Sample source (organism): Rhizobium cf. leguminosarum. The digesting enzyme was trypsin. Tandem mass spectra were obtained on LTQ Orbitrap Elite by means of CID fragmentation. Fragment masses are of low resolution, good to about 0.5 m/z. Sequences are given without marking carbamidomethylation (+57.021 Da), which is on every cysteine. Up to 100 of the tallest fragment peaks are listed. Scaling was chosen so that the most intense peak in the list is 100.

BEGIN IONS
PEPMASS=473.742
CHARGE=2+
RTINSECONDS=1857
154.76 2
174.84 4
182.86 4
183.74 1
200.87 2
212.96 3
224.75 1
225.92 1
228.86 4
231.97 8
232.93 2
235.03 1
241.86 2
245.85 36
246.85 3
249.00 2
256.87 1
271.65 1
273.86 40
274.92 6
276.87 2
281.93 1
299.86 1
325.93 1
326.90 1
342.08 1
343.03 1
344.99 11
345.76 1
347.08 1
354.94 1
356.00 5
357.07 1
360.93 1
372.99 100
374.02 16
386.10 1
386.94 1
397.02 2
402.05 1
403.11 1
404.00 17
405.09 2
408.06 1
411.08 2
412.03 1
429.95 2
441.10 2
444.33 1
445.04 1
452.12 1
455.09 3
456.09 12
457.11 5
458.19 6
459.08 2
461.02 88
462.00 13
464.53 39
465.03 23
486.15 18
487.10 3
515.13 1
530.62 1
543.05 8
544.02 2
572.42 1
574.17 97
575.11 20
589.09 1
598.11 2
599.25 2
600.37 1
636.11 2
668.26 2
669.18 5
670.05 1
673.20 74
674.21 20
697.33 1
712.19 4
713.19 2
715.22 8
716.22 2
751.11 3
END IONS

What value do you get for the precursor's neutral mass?
Applying (m/z − 1.00728) × 2 yields 945.469 Da.

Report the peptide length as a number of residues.
9 amino acid residues.

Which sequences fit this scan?
CLVIGGDGR
Certainty: 0.99
Also possible: none in contention

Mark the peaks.
* 174.84 = y1
* 231.97 = y2
* 404.00 = y4
* 461.02 = y5
* 574.17 = y6
* 673.20 = y7
* 273.86 = b2
* 372.99 = b3
* 486.15 = b4
* 543.05 = b5
* 715.22 = b7
* 356.00 = b3-NH3
* 245.85 = a2
* 344.99 = a3
* 458.19 = a4
* 464.53 = p-H2O++
* 357.07 = b3-NH3 iso1
* 374.02 = b3 iso1
* 405.09 = y4 iso1
* 462.00 = y5 iso1
* 487.10 = b4 iso1
* 544.02 = b5 iso1
* 575.11 = y6 iso1
* 674.21 = y7 iso1
* 716.22 = b7 iso1

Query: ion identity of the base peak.
m/z 372.99 is labelled b3, which refers to the first 3 residues (CLV), charge 1+.

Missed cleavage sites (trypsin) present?
None.